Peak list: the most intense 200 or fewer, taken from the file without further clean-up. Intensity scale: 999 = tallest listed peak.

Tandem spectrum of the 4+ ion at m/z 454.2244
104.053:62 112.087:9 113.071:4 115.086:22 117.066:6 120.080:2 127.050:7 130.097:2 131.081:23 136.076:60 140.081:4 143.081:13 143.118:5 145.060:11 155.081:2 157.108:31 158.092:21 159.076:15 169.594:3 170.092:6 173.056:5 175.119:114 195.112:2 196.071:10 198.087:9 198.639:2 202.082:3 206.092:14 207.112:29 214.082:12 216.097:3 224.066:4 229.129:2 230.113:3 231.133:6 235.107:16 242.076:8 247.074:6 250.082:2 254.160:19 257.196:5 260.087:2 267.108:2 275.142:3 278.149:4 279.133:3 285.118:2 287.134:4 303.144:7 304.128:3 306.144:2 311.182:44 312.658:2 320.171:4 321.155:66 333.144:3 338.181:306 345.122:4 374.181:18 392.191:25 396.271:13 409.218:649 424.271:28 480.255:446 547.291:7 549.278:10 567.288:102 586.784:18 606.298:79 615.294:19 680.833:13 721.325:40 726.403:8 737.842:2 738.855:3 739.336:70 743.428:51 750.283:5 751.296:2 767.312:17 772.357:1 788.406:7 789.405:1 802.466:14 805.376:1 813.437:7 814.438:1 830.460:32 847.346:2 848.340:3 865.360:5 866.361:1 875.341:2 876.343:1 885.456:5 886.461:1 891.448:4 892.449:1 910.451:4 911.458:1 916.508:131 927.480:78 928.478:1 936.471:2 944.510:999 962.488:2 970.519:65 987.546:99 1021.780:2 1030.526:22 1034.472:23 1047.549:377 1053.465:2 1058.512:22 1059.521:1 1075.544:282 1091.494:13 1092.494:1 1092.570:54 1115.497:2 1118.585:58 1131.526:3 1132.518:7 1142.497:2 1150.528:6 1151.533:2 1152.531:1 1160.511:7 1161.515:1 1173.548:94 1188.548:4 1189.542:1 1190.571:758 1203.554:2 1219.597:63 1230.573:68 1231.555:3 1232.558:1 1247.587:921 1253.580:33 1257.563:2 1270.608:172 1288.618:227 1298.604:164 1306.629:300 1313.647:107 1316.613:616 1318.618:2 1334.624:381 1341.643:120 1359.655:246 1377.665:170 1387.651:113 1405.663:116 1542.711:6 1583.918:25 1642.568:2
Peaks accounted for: 104.053 Imm-M | 112.087 Imm-R-NH3 | 115.086 AA-CO internal | 117.066 GS-CO internal | 127.050 GS-H2O internal | 131.081 SA-CO internal | 136.076 Imm-Y | 143.081 AA internal | 145.060 GS internal | 155.081 PG internal | 157.108 y1-H2O | 158.092 y1-NH3 | 159.076 SA internal | 169.594 y2^2 | 173.056 DG internal | 175.119 y1 | 198.087 GSA-H2O internal | 202.082 SN internal | 207.112 AY-CO internal | 216.097 GSA internal | 230.113 SAA internal | 235.107 AY internal | 242.076 DGS-H2O internal | 247.074 MD internal | 254.160 b2 | 260.087 DGS internal | 275.142 y5-H2O^2 | 287.134 GSAA internal | 306.144 AAY internal | 311.182 b3 | 312.658 y6^2 | 320.171 y2-H2O | 321.155 y2-NH3 | 338.181 y2 | 392.191 y3-NH3 | 409.218 y3 | 480.255 y4 | 549.278 y5-H2O | 567.288 y5 | 586.784 b10-H2O^2 | 606.298 y6-H2O | 615.294 b11-H2O^2 | 721.325 y7-H2O | 726.403 b6-NH3 | 738.855 b14^2 | 739.336 y7 | 743.428 b6 | 772.357 y14-NH3^2 | 802.466 a7 | 813.437 b7-NH3 | 814.438 b7-NH3+i | 830.460 b7 | 916.508 a8 | 927.480 b8-NH3 | 928.478 b8-NH3+i | 944.510 b8 | 1047.549 a9 | 1058.512 b9-NH3 | 1059.521 b9-NH3+i | 1075.544 b9 | 1173.548 b10-NH3 | 1190.571 b10 | 1219.597 a11 | 1230.573 b11-NH3 | 1247.587 b11 | 1306.629 a12 | 1316.613 b12-H2O | 1334.624 b12 | 1377.665 a13 | 1387.651 b13-H2O | 1405.663 b13 | 1542.711 y14-H2O
Assignment: RPGIYRSNMDGSAAYR, 99%
Mods: none
Formula: C76H120N26O24S
Precursor mass error: -0.3 ppm
Explained intensity: 82%
Bonds covered: 12 of 15
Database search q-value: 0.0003
Protein match: Sortilin-related receptor (SORL1, A0AAA9TD06)
Position in protein: 925-940
Protein's organism: Bos taurus

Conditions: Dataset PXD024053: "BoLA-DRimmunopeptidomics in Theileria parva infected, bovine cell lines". Taxonomy: Bos taurus. Data were acquired on peptides that had not been treated with a protease.